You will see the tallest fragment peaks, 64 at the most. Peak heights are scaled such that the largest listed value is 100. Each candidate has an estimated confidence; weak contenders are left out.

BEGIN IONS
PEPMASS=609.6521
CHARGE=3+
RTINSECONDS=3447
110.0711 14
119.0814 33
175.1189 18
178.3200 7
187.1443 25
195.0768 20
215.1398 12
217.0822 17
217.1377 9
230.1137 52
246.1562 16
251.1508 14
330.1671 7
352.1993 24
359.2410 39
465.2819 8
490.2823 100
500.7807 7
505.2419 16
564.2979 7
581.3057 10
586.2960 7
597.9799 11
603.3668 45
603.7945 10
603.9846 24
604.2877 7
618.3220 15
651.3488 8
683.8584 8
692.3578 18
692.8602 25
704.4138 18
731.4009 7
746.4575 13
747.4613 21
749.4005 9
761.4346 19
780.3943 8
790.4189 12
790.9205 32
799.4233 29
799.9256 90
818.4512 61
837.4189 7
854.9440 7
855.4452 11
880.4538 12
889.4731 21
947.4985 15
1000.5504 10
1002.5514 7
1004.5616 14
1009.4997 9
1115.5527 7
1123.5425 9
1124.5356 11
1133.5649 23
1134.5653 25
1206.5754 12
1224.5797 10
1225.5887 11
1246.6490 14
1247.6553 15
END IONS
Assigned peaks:
- immonium H, 110.0711
- y1, 175.1189
- internal-TL-CO, 187.1443
- internal-TL, 215.1398
- b2, 230.1137
- y2, 246.1562
- internal-LH, 251.1508
- internal-TLH, 352.1993
- y3, 359.2410
- internal-TLHL, 465.2819
- y4, 490.2823
- b5, 581.3057
- y5, 603.3668
- b12-H2O++, 603.7945
- b12-NH3++, 604.2877
- y13++, 692.3578
- y13++ isotope, 692.8602
- y6, 704.4138
- y7, 761.4346
- y15-H2O++, 790.4189
- y15++, 799.4233
- y8, 818.4512
- y16-NH3++, 854.9440
- y16-NH3++ isotope, 855.4452
- b8, 880.4538
- y9, 947.4985
- b9, 1009.4997
- y11-H2O, 1115.5527
- b11, 1123.5425
- y11, 1133.5649
- y11 isotope, 1134.5653
- b12-H2O, 1206.5754
- b12, 1224.5797
- b12 isotope, 1225.5887
- y12, 1246.6490
- y12 isotope, 1247.6553
First choice: TQTLHLGEEGGTIMIAR
Confidence: 99%
Modifications: none
Chemical formula: C77H131N23O26S
Calculated mass: 1825.9356 Da
Precursor error: -0.6 ppm
Order not shown by the fragments: T1-Q2, T3-L4, G7-E8

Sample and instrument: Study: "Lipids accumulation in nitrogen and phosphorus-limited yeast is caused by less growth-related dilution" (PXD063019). Species listed for the study: Yarrowia lipolytica and Rhodotorula toruloides. Sample conditions: strain: IFO0880; material: cells; method: label-free data-dependent acquisition, Orbitrap Fusion Lumos. The digest was prepared with trypsin. Peptides were fragmented with HCD.